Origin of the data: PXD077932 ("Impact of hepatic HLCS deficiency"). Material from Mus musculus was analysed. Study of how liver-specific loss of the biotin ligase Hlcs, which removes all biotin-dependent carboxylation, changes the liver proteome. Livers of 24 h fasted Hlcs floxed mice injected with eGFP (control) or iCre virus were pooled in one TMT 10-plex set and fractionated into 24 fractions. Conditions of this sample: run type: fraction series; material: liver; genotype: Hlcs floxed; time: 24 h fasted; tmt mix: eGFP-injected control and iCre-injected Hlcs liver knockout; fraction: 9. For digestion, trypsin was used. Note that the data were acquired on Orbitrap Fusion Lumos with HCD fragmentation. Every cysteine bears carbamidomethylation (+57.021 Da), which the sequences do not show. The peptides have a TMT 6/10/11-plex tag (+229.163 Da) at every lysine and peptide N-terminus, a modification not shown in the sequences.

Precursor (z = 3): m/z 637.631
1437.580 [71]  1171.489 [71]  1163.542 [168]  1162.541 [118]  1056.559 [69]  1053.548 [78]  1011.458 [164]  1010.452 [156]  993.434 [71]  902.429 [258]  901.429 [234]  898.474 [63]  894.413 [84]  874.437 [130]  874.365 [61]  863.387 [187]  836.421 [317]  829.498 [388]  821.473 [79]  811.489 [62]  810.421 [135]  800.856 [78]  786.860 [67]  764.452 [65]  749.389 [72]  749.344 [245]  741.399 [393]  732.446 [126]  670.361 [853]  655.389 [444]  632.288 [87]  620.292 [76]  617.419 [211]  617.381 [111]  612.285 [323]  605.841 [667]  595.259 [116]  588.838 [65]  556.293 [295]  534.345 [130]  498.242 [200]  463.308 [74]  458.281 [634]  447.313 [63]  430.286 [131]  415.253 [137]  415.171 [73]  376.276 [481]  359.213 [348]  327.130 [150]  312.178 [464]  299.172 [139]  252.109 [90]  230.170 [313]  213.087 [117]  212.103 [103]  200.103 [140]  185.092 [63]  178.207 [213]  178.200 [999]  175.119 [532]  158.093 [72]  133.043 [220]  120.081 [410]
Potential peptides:
1. EVPDACFNHNGEHR (prob. 0.99)
PTMs: only the fixed ones
Calculated monoisotopic mass: 1909.8692 Da
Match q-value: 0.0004
Measured neutral mass: 1909.871 Da
Residues whose order the peaks leave open: P3-D4, G11-E12
Peak labels:
imm(F)	120.081
imm(C(cam))	133.043
y1-NH3	158.093
y1	175.119
int. PD-CO	185.092
int. PD	213.087
tag ion	230.170
int. NH	252.109
y2	312.178
b1	359.213
a2	430.286
b2	458.281
y4	498.242
y5-NH3	595.259
y5	612.285
b4	670.361
b5	741.399
y6	749.344
y7	863.387
b6	901.429
b6 M+1	902.429
y8-NH3	993.434
y8	1010.452
y8 M+1	1011.458
b8	1162.541
b8 M+1	1163.542